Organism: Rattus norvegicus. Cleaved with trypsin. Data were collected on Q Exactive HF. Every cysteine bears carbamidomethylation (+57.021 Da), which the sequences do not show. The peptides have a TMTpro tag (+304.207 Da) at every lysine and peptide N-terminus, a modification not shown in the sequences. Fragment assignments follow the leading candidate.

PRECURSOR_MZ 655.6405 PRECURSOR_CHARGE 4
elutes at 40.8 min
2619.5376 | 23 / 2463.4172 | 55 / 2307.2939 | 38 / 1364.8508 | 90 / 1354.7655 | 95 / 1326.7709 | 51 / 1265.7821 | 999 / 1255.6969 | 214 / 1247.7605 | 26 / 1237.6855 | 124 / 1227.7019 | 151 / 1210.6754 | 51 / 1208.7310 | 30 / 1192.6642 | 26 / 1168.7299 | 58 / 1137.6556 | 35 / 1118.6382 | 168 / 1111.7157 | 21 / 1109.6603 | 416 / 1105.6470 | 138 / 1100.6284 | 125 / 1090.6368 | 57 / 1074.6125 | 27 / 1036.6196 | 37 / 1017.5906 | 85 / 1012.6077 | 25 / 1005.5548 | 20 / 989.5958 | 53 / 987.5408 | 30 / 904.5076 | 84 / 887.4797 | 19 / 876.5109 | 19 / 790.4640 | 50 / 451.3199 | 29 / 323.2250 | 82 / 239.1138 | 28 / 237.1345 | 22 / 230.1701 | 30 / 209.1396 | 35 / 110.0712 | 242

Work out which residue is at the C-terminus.
It is lysine (K).

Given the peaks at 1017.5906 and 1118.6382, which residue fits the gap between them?
The residue mass of threonine (T) is 101.0477, which matches the gap of 101.0476.

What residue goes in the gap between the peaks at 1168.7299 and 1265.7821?
The step is 97.0522; proline (P) has residue mass 97.0528 and matches it.

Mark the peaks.
mz,ion
110.0712,imm(H)
209.1396,HV-CO internal
237.1345,HV internal
239.1138,TH internal
451.3199,y1
790.4640,b5
876.5109,a6
887.4797,b6-NH3
904.5076,b6
989.5958,a7
1017.5906,b7
1090.6368,a8
1100.6284,b8-H2O
1111.7157,y5
1118.6382,b8
1168.7299,y6
1227.7019,a9
1237.6855,b9-H2O
1255.6969,b9
1265.7821,y7
1326.7709,a10
1354.7655,b10
1364.8508,y8
2619.5376,precursor

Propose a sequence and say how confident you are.
IGSLDNITHVPGGGNKK
Estimated probability: 99%
Next best: none found

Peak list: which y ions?
y1, y5, y6, y7 and y8.

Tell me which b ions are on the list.
b5, b6, b7, b8, b9 and b10.